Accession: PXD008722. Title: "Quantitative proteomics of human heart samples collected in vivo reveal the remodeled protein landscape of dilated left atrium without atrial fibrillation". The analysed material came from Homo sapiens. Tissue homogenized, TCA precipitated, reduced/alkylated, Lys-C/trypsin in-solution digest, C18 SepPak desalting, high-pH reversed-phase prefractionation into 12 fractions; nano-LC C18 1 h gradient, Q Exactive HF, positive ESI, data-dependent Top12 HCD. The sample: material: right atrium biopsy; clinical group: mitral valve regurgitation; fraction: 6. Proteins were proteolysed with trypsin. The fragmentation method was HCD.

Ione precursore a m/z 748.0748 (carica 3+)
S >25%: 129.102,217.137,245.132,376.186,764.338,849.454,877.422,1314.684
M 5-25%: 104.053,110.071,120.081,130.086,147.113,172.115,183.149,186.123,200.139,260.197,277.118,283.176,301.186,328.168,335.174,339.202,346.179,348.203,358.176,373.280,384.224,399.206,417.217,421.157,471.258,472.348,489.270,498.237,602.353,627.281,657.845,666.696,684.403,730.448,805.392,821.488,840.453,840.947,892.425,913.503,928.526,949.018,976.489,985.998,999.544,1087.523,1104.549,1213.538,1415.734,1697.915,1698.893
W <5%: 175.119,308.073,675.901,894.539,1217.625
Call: MITAKPGKTPIQVLHEYGMK, 0.99
Molecular formula: C101H168N26O27S2
Precursor error: +0.5 ppm
Share of listed intensity explained: 77%
Bonds covered: 15 of 19
Species: Homo sapiens
Order not shown by the fragments: M1-I2, P6-K8, G18-M19
Annotated peaks: 147.113 y1, 335.174 y3, 498.237 y4, 627.281 y5, 764.338 y6, 877.422 y7, 976.489 y8, 1104.549 y9, 1217.625 y10, 1314.684 y11, 657.845 y11^2, 1415.734 y12, 1697.915 y15, 849.454 y15^2, 913.503 y16^2, 949.018 y17^2, 999.544 y18^2, 666.696 y18^3, 245.132 b2, 346.179 b3, 417.217 b4, 928.526 b9, 129.102 y1-H2O, 130.086 y1-NH3, 1087.523 y9-NH3, 840.453 y15-H2O^2, 840.947 y15-NH3^2, 328.168 b3-H2O, 399.206 b4-H2O, 217.137 a2, 186.123 GK internal, 200.139 AK internal, 283.176 KPG internal, 301.186 TAK internal, 339.202 PIQ internal, 384.224 PGKT internal, 104.053 immonium M, 110.071 immonium H